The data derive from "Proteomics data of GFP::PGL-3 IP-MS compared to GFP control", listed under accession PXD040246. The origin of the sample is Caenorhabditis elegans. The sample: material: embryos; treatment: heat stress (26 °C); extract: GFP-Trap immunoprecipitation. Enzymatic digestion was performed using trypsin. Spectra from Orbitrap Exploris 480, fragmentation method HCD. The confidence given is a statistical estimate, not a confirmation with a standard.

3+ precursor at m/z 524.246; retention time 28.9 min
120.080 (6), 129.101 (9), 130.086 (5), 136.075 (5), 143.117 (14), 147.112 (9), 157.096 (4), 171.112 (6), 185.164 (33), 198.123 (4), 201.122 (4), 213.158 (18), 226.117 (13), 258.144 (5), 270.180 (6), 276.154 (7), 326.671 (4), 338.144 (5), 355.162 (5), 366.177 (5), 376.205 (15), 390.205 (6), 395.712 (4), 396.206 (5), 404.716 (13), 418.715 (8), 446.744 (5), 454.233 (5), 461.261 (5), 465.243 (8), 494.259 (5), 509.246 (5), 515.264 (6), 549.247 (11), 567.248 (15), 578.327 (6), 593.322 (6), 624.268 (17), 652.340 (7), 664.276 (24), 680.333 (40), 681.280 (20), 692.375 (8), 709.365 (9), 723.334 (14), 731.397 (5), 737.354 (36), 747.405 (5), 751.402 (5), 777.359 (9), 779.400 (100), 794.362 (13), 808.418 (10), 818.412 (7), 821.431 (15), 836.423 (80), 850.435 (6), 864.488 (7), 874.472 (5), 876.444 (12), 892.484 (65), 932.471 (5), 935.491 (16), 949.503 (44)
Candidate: AHEVDELLDGSEEK
Assignment confidence: 90%
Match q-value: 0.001 | Organism: Caenorhabditis elegans
Peak identities:
120.080 6 ?
129.101 9 y1-H2O+
130.086 5 y1-NH3+
136.075 5 ?
143.117 14 ?
147.112 9 y1+
157.096 4 ?
171.112 6 ?
185.164 33 ?
198.123 4 ?
201.122 4 ?
213.158 18 ?
226.117 13 ?
258.144 5 y2-H2O+
270.180 6 ?
276.154 7 y2+
326.671 4 ?
338.144 5 b3+
355.162 5 ?
366.177 5 ?
376.205 15 ?
390.205 6 ?
395.712 4 ?
396.206 5 ?
404.716 13 ?
418.715 8 ?
446.744 5 ?
454.233 5 ?
461.261 5 ?
465.243 8 ?
494.259 5 ?
509.246 5 ?
515.264 6 ?
549.247 11 y5+
567.248 15 ?
578.327 6 ?
593.322 6 ?
624.268 17 ?
652.340 7 ?
664.276 24 y6+
680.333 40 ?
681.280 20 b6+
692.375 8 ?
709.365 9 ?
723.334 14 ?
731.397 5 ?
737.354 36 ?
747.405 5 ?
751.402 5 ?
777.359 9 y7+
779.400 100 ?
794.362 13 b7+
808.418 10 ?
818.412 7 ?
821.431 15 ?
836.423 80 ?
850.435 6 ?
864.488 7 ?
874.472 5 ?
876.444 12 ?
892.484 65 ?
932.471 5 ?
935.491 16 ?
949.503 44 ?